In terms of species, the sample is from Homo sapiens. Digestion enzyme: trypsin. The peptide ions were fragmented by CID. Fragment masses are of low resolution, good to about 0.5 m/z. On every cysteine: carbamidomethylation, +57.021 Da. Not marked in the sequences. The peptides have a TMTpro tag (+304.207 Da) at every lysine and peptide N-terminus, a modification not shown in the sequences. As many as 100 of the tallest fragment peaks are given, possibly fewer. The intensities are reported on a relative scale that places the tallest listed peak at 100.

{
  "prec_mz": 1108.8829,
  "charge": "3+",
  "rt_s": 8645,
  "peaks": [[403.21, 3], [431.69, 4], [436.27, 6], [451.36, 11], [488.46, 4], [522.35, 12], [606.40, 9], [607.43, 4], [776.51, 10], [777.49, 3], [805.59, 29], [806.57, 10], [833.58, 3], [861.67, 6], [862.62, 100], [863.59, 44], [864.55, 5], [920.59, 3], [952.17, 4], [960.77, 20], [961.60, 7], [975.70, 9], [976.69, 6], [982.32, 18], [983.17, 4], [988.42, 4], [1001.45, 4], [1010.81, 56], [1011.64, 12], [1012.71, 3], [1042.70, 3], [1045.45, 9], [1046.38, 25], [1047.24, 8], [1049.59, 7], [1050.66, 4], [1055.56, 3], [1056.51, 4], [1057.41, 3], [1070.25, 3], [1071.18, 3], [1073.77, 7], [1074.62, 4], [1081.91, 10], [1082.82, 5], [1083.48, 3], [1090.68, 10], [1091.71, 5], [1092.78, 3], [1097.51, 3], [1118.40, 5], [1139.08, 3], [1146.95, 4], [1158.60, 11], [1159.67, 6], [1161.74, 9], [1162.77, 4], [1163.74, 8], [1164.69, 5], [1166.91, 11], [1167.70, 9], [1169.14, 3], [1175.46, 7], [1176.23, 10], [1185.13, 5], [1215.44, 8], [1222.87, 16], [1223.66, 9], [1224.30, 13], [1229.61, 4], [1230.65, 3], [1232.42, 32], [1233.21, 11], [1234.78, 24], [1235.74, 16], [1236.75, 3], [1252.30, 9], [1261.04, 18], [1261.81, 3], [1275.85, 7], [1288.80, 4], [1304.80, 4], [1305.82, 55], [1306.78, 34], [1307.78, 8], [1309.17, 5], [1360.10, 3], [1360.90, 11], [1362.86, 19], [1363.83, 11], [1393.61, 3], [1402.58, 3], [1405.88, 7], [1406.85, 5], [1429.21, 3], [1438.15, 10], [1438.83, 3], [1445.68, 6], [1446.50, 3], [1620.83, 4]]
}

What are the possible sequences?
{"MGIGLGSENAAGPCNWDEADIGPWAK": "almost certain, 99%"}

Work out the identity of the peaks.
436.27 -> b1; 451.36 -> y1; 522.35 -> y2; 606.40 -> b3; 607.43 -> b3 M+1; 776.51 -> b5; 777.49 -> b5 M+1; 805.59 -> y4; 806.57 -> y4 M+1; 833.58 -> b6; 862.62 -> y5; 863.59 -> y5 M+1; 920.59 -> b7; 960.77 -> b16++; 975.70 -> y6; 976.69 -> y6 M+1; 982.32 -> y14++; 1010.81 -> y15++; 1046.38 -> y16++; 1049.59 -> b8; 1050.66 -> b8 M+1; 1081.91 -> y17++; 1090.68 -> y7; 1091.71 -> y7 M+1; 1161.74 -> y8; 1162.77 -> y8 M+1; 1163.74 -> b9; 1164.69 -> b9 M+1; 1166.91 -> b20-H2O++; 1232.42 -> b21++; 1234.78 -> b10; 1235.74 -> b10 M+1; 1261.04 -> b22++; 1288.80 -> b11-NH3; 1305.82 -> b11; 1306.78 -> b11 M+1; 1309.17 -> b23++; 1362.86 -> b12; 1363.83 -> b12 M+1; 1405.88 -> y10; 1406.85 -> y10 M+1; 1438.15 -> b25++

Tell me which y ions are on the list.
y1, y2, y4, y5, y6, y7, y8, y10, y14, y15, y16 and y17.

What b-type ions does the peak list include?
b1, b3, b5, b6, b7, b8, b9, b10, b11, b12, b16, b21, b22, b23 and b25.

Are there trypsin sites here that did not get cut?
There are none.

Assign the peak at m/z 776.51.
m/z 776.51: b5, the first 5 residues (MGIGL), charge 1+.